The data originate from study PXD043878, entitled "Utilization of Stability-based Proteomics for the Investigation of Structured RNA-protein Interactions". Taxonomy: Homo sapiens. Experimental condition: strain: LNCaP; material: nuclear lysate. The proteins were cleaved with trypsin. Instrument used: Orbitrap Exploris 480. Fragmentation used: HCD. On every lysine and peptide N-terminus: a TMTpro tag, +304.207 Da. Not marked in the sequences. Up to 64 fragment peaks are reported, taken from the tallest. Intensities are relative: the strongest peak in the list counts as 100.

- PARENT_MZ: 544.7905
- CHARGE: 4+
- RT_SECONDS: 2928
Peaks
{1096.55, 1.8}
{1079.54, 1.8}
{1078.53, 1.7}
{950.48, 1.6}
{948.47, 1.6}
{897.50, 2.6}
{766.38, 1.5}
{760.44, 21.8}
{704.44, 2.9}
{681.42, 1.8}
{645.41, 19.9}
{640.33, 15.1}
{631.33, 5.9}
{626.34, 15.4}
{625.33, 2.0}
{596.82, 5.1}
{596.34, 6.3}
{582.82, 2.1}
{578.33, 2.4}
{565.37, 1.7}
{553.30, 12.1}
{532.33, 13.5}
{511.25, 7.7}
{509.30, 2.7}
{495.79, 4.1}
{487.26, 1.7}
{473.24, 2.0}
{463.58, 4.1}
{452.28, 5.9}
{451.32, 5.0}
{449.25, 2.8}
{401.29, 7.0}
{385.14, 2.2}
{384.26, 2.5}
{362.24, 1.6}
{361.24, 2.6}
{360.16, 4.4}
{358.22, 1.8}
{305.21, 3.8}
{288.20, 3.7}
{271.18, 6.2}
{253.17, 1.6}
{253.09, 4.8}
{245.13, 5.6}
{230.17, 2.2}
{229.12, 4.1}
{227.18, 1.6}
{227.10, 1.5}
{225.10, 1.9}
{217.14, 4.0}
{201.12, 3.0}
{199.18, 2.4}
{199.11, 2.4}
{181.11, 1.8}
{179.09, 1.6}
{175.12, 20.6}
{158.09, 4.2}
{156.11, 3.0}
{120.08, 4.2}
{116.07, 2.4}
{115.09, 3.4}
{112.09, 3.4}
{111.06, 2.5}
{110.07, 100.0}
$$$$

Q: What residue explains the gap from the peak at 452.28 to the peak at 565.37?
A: Measured gap 113.09 versus residue mass 113.08: a match to leucine or isoleucine (L/I).

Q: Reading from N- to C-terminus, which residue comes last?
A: Arginine, symbol R.

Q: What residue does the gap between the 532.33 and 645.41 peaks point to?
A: With a residue mass of 113.08, leucine or isoleucine (L/I) matches the gap of 113.08.

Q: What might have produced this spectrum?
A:
1. FLRPGDDSSHDLMLLR | 99%

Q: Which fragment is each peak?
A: 175.12 y1, 288.20 y2, 401.29 y3, 532.33 y4, 645.41 y5, 760.44 y6, 897.50 y7, 449.25 y7 2+, 452.28 b1, 565.37 b2, 361.24 b3 2+, 495.79 b6 2+, 553.30 b7 2+, 596.82 b8 2+, 640.33 b9 2+, 766.38 b11 2+, 511.25 b11 3+, 158.09 y1-NH3, 271.18 y2-NH3, 384.26 y3-NH3, 704.44 b3-NH3, 631.33 b9-H2O 2+, 199.18 internal LL-CO, 201.12 internal DL-CO, 217.14 internal LM-CO, 225.10 internal SH, 227.18 internal LL, 229.12 internal DL, 245.13 internal LM, 253.09 internal HD, 358.22 internal LML, 360.16 internal DLM, 385.14 internal PGDD, 473.24 internal DLML, 110.07 immonium H, 112.09 immonium R-NH3, 120.08 immonium F, 305.21 whole tag

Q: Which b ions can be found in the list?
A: b1, b2, b3, b6, b7, b8, b9 and b11.

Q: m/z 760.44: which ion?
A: The m/z 760.44 peak is y6, meaning the last 6 residues (DLMLLR), charge 1+.

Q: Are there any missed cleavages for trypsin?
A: Count: 0.